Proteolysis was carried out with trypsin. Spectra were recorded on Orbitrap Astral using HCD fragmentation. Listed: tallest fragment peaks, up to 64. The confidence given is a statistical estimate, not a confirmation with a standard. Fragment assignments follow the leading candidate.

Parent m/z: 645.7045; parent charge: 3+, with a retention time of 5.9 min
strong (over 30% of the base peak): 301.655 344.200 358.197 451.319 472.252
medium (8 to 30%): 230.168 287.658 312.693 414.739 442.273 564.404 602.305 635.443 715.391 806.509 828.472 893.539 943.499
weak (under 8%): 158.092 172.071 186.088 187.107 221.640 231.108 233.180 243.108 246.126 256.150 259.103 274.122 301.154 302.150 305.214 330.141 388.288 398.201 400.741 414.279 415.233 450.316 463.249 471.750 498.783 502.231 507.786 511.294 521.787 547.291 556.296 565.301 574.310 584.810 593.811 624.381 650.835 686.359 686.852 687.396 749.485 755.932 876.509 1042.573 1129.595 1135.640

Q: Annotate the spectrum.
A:
451.319 → y1 +K[TMTpro]
564.404 → y2 +I
635.443 → y3 +A
749.485 → y4 +N
806.509 → y5 +G
893.539 → y6 +S
442.273 → b1 +[TMTpro]-H
221.640 → b1^2
602.305 → b2 +C[Carbamidomethyl]
301.655 → b2^2
715.391 → b3 +I
358.197 → b3^2
828.472 → b4 +L
414.739 → b4^2
943.499 → b5 +D
472.252 → b5^2
1042.573 → b6 +V
521.787 → b6^2
1129.595 → b7 +S
565.301 → b7^2
593.811 → b8^2 +G
650.835 → b9^2 +N
686.359 → b10^2 +A
876.509 → y6-NH3
463.249 → b5-H2O^2
556.296 → b7-H2O^2
584.810 → b8-H2O^2
414.279 → a1
574.310 → a2
687.396 → a3
158.092 → internal-NA-CO
172.071 → internal-GN
186.088 → internal-NA
187.107 → internal-VS
243.108 → internal-GNA
246.126 → internal-C[Carbamidomethyl]I-CO
259.103 → internal-SGN
274.122 → internal-C[Carbamidomethyl]I
330.141 → internal-SGNA
502.231 → internal-C[Carbamidomethyl]ILD
305.214 → cleaved tag

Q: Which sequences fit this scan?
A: [TMTpro]-HC[Carbamidomethyl]ILDVSGNAIK[TMTpro]
How sure: near certain, 99%

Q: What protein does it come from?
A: Disks large homolog 2 (DLG2, Q15700), residues 771 to 782 (other genes whose proteins hold it: 2).

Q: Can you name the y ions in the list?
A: y1, y2, y3, y4, y5 and y6.

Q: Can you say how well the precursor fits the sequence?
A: Theory gives m/z 645.7041; the error is then +0.6 ppm.